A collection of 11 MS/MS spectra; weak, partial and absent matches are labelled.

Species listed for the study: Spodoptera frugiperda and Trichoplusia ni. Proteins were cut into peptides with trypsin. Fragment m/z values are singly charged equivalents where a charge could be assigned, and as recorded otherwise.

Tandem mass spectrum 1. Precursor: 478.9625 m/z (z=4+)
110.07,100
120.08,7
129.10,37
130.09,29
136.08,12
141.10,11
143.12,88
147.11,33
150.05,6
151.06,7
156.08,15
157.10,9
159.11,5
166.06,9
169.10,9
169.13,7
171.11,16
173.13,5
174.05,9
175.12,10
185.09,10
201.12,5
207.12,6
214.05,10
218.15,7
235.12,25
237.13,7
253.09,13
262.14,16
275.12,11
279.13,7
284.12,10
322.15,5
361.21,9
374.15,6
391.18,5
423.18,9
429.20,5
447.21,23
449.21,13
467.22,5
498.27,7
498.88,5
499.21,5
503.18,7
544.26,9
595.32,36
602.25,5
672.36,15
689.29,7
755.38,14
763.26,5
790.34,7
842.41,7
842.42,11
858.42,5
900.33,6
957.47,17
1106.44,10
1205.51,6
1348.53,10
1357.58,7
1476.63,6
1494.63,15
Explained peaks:
y(1)	147.11
y(2)	262.14
y(3)	361.21
y(4)	498.27
y(5)	595.32
y(10)	1357.58
y(11)	1494.63
y(11)+++	498.88
b(2)	171.11
y(1)-H2O	129.10
y(1)-NH3	130.09
y(11)-H2O	1476.63
a(2)	143.12
int(VT-CO)	173.13
int(VT)	201.12
int(HP-CO)	207.12
int(HP)	235.12
int(HV)	237.13
int(HD)	253.09
int(PHVD)	449.21
imm. H	110.07
imm. Y	136.08
Ranked matches: {"AVTM[Oxidation]HDEYW[Dioxidation]HPHVDK": "80%", "something else": "20%"}

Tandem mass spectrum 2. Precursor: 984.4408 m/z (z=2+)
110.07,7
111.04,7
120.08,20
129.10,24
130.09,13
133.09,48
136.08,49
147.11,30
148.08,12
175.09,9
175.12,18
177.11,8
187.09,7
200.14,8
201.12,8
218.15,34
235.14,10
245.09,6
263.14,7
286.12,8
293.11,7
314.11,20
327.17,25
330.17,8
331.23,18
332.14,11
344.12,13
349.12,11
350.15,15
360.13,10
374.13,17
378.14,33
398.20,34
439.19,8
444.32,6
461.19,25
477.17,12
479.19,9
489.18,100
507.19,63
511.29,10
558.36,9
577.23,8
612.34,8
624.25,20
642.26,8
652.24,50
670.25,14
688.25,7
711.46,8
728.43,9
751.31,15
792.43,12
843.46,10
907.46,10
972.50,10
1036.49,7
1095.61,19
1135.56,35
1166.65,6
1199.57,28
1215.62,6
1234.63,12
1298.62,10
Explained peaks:
y(1)	147.11
y(2)	218.15
y(3)	331.23
y(4)	444.32
y(5)	558.36
y(7)	792.43
y(8)	907.46
y(9)	1036.49
y(10)	1199.57
y(11)	1298.62
b(2)	378.14
b(3)	507.19
b(4)	670.25
y(1)-H2O	129.10
y(1)-NH3	130.09
y(2)-H2O	200.14
y(2)-NH3	201.12
y(7)-CH4SO	728.43
y(8)-CH4SO	843.46
y(9)-CH4SO	972.50
y(10)-CH4SO	1135.56
y(11)-CH4SO	1234.63
b(2)-H2O	360.13
b(3)-H2O	489.18
b(4)-H2O	652.24
b(5)-H2O	751.31
a(2)	350.15
a(3)	479.19
int(YV-CO)	235.14
int(YV)	263.14
int(EY)	293.11
int(SM[Oxidation]N)	349.12
imm. Y	136.08
Ranked matches: {"[Formyl]-YWEYVYEDSM[Oxidation]NLIAK": "75%", "something else": "25%"}

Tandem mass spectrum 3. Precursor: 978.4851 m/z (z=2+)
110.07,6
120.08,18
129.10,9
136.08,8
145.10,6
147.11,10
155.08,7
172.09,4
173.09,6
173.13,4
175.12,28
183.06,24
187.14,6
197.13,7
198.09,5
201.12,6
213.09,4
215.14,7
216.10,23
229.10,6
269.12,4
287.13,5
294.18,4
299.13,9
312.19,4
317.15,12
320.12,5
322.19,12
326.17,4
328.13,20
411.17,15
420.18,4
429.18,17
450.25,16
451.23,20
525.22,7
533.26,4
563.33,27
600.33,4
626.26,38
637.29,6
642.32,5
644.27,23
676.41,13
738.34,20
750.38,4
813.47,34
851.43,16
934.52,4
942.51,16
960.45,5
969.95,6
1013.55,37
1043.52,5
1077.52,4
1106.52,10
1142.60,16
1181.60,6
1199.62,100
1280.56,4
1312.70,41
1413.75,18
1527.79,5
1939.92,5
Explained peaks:
y(1)	175.12
y(2)	322.19
y(3)	450.25
y(4)	563.33
y(5)	676.41
y(6)	813.47
y(7)	942.51
y(8)	1013.55
y(9)	1142.60
y(10)	1199.62
y(11)	1312.70
y(12)	1413.75
y(13)	1527.79
b(3)	328.13
b(4)	429.18
b(6)	644.27
b(12)	1280.56
y(10)-H2O	1181.60
b(4)-H2O	411.17
b(5)-H2O	525.22
b(6)-H2O	626.26
a(2)	229.10
int(AT-CO)	145.10
int(AT-H2O)	155.08
int(AT)	173.09
int(TL-CO)	187.14
int(TL-H2O)	197.13
int(TN-H2O)	198.09
int(TL)	215.14
int(TN)	216.10
int(ATN-H2O)	269.12
int(ATN)	287.13
int(TNT-H2O)	299.13
int(TNT)	317.15
int(AEHI)	451.23
imm. H	110.07
imm. F	120.08
Ranked matches: {"C[Pyro-carbamidomethyl]IATNTLGEAEHIIQFR": "70%", "something else": "30%"}

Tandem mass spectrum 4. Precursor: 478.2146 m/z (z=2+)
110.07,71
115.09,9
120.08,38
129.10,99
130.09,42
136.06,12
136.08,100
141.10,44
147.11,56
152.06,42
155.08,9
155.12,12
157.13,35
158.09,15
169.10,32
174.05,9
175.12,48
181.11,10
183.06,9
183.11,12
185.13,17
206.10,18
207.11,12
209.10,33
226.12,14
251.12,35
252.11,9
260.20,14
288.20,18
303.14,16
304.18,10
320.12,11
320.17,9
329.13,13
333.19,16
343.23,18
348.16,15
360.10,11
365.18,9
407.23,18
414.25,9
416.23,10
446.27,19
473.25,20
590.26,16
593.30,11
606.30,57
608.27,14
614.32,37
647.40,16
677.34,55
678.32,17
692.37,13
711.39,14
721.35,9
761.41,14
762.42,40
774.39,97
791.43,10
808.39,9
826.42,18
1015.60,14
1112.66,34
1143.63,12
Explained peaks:
y(1)	147.11
y(2)	365.18
y(4)	608.27
y(5)	721.35
y(6)	808.39
b(3)	348.16
y(1)-H2O	129.10
y(1)-NH3	130.09
y(4)-H2O	590.26
Ranked matches: {"M[Oxidation]SLENW[Dioxidation]K": "40%", "something else": "60%"}

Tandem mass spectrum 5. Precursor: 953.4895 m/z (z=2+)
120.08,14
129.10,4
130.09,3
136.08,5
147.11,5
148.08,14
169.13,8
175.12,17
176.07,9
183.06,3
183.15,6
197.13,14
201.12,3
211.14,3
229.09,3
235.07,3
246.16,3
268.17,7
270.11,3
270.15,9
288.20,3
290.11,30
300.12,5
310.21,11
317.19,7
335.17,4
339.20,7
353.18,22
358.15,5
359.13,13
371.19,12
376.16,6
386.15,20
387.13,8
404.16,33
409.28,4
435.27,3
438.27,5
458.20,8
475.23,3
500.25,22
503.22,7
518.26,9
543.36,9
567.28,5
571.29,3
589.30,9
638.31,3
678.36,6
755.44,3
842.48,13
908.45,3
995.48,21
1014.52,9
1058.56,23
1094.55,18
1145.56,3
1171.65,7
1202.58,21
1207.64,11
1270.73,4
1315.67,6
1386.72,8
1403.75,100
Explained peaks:
y(1)	175.12
y(2)	288.20
y(3)	435.27
y(5)	678.36
y(7)	908.45
y(8)	995.48
y(9)	1094.55
y(10)	1207.64
y(12)	1403.75
b(1)	176.07
b(2)	290.11
b(3)	404.16
b(4)	503.22
y(12)-NH3	1386.72
b(3)-H2O	386.15
b(3)-NH3	387.13
a(1)	148.08
a(3)	376.16
a(4)	475.23
int(VP-CO)	169.13
int(VP)	197.13
int(NN)	229.09
int(PVI)	310.21
int(VPVI)	409.28
imm. F	120.08
Ranked matches: {"[Formyl]-FNNVPVIVSTENEFIR": "90%"}
Formula: C86H132N22O27 | Backbone bonds with an ion: 12 of 15 | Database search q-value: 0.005

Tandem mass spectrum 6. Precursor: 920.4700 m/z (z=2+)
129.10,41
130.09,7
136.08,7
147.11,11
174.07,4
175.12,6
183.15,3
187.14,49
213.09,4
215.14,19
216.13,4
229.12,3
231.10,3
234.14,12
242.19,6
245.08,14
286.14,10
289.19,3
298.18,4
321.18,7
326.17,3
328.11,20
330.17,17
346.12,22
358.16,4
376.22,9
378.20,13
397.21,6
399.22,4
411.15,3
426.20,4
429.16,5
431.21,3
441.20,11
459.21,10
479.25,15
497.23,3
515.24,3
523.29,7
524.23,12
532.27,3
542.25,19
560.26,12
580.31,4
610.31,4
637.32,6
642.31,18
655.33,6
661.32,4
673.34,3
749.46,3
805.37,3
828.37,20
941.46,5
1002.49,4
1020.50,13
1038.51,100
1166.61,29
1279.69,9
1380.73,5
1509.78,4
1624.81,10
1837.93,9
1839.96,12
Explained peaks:
y(1)	147.11
y(2)	234.14
y(3)	321.18
y(4)	378.20
y(5)	479.25
y(6)	642.31
y(8)	828.37
y(9)	941.46
y(10)	1038.51
y(11)	1166.61
y(12)	1279.69
y(13)	1380.73
y(14)	1509.78
y(15)	1624.81
b(2)	215.14
b(3)	330.17
b(4)	459.21
b(5)	560.26
b(6)	673.34
y(1)-H2O	129.10
y(1)-NH3	130.09
y(2)-H2O	216.13
y(10)-H2O	1020.50
b(4)-H2O	441.20
b(5)-H2O	542.25
b(6)-H2O	655.33
a(2)	187.14
a(4)	431.21
int(ET-H2O)	213.09
int(ID)	229.12
int(ET)	231.10
int(LK)	242.19
int(DE)	245.08
int(DET-H2O)	328.11
int(DET)	346.12
int(IDE)	358.16
int(PIGE)	397.21
int(PIGEYT)	661.32
imm. Y	136.08
Ranked matches: {"TIDETLKPIGEYTGSSK with an M+1 precursor": "99%"}
Formula: C80H131N19O30 | Backbone bonds with an ion: 14 of 16 | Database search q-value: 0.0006

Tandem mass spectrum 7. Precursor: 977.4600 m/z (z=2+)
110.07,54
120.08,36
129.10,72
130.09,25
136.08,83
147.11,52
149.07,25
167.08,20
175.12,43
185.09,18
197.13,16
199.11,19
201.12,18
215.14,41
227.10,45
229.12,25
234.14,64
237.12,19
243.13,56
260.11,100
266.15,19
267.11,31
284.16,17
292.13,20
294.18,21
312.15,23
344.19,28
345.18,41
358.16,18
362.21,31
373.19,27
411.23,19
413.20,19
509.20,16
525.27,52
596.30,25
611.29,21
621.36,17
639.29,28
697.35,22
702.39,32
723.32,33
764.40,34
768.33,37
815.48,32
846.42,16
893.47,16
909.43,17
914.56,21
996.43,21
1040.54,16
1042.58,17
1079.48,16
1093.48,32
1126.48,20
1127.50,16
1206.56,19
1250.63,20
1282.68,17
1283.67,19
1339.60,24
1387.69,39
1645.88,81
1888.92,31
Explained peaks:
y(1)	147.11
y(2)	234.14
y(3)	362.21
y(4)	525.27
y(5)	596.30
y(6)	697.35
b(2)	260.11
b(3)	373.19
b(5)	639.29
b(6)	768.33
b(8)	996.43
y(1)-H2O	129.10
y(1)-NH3	130.09
y(3)-H2O	344.19
y(3)-NH3	345.18
y(8)-CH4SO	893.47
y(11)-CH4SO	1250.63
y(12)-CH4SO	1387.69
b(9)-CH4SO	1079.48
b(11)-H2O	1339.60
a(5)	611.29
int(ELD)	358.16
imm. H	110.07
imm. Y	136.08
Ranked matches: {"MQLEHELDM[Oxidation]LTAYQSK with an M+1 precursor": "99%"}
Formula: C83H133N21O29S2 | Backbone bonds with an ion: 11 of 15 | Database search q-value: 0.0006

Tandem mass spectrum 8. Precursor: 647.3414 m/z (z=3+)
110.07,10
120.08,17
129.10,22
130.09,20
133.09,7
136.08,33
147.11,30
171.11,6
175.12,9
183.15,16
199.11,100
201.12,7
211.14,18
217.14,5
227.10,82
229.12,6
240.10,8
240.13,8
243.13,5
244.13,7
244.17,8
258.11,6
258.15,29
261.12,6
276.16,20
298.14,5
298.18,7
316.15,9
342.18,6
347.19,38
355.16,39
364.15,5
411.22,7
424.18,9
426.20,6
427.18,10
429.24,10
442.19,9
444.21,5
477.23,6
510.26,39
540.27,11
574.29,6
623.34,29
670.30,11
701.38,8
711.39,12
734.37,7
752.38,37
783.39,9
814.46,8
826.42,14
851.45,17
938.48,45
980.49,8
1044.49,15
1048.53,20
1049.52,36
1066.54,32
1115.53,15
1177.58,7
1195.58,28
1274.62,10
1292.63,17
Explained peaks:
y(1)	175.12
y(7)	711.39
y(8)	826.42
y(10)	1044.49
y(11)	1115.53
b(2)	171.11
y(7)-H2O++	347.19
y(10)-CH4SO	980.49
imm. H	110.07
Ranked matches: {"LGISPLMLAAM[Oxidation]N[Deamidated]GHTAAVR": "75%", "something else": "25%"}

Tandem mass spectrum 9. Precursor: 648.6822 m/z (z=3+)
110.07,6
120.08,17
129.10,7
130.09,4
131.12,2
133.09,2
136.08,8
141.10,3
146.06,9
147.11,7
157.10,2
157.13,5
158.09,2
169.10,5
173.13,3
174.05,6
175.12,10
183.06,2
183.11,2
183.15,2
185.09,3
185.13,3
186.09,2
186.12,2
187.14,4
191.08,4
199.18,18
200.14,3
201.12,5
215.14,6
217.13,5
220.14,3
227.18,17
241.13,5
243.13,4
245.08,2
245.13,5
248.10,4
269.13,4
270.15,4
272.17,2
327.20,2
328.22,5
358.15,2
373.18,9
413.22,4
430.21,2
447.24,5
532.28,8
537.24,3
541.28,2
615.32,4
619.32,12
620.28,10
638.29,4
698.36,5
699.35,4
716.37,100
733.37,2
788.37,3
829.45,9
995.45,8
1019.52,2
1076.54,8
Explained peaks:
y(1)	175.12
y(5)	532.28
y(6)	619.32
y(7)	716.37
y(8)	829.45
y(9)	1019.52
y(10)	1076.54
b(2)	227.18
b(3)	328.22
y(1)-NH3	158.09
y(7)-H2O	698.36
y(7)-NH3	699.35
a(2)	199.18
int(PA-CO)	141.10
int(PS-CO)	157.10
int(PA)	169.10
int(PS)	185.09
int(QG)	186.09
int(LT-CO)	187.14
int(LT)	215.14
int(PF-CO)	217.13
int(PF)	245.13
int(GW[Trp->Kynurenin])	248.10
int(TPA)	270.15
int(PFQ)	373.18
int(PAPF)	413.22
int(PFQG)	430.21
int(PAPFQ)	541.28
int(PFQGW[Trp->Kynurenin])	620.28
int(PFQGW[Trp->Kynurenin]L)	733.37
imm. F	120.08
Ranked matches: {"ILTPAPFQGW[Trp->Kynurenin]LPSGTQAR": "90%"}
Formula: C89H138N24O25 | Backbone bonds with an ion: 9 of 17 | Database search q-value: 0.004

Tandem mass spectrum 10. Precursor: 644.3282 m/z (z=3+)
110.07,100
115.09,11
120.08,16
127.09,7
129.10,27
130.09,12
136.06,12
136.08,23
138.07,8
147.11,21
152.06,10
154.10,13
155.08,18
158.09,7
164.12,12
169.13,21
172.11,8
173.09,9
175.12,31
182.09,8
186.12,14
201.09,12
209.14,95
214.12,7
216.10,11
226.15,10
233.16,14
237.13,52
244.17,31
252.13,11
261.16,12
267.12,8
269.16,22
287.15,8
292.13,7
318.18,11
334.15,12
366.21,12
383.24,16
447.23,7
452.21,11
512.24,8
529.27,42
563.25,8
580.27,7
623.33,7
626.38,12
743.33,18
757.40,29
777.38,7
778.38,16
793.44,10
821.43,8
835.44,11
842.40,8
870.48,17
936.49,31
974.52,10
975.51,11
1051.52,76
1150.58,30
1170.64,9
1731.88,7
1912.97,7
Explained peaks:
y(1)	147.11
y(3)	452.21
y(4)	580.27
y(5)	743.33
y(6)	842.40
y(15)	1731.88
y(1)-H2O	129.10
y(1)-NH3	130.09
y(4)-NH3	563.25
b(2)-H2O	182.09
b(6)-NH3	623.33
b(8)-NH3	821.43
b(10)-H2O	974.52
b(10)-NH3	975.51
b(12)-H2O	1170.64
a(2)	172.11
imm. Y	136.08
Ranked matches: {"QAANVRPTPGPVYQW[Trp->Kynurenin]DK": "40%", "something else": "60%"}

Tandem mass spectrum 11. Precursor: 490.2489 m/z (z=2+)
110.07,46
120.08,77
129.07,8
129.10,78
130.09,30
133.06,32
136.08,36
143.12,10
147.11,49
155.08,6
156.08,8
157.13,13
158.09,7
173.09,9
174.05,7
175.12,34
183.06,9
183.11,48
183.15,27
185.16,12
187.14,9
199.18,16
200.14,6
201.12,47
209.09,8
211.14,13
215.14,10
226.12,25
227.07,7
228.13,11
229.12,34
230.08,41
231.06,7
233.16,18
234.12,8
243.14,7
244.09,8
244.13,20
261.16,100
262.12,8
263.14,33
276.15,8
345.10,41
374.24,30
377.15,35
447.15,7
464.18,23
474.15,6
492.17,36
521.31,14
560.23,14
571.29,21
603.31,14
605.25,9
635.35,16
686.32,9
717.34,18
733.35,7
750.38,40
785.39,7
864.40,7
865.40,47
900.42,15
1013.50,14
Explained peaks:
y(1)	147.11
y(2)	261.16
y(3)	374.24
y(4)	521.31
y(5)	635.35
y(6)	750.38
y(7)	865.40
b(2)	229.12
b(5)	605.25
y(1)-H2O	129.10
y(1)-NH3	130.09
y(2)-H2O	243.14
y(2)-NH3	244.13
y(6)-NH3	733.35
a(2)	201.12
int(DDN)	345.10
int(DNF)	377.15
int(DDNF)	492.17
imm. F	120.08
Ranked matches: {"LDDNFINK with an M+1 precursor": "99%"}
Formula: C43H67N11O15 | Backbone bonds with an ion: 7 of 7 | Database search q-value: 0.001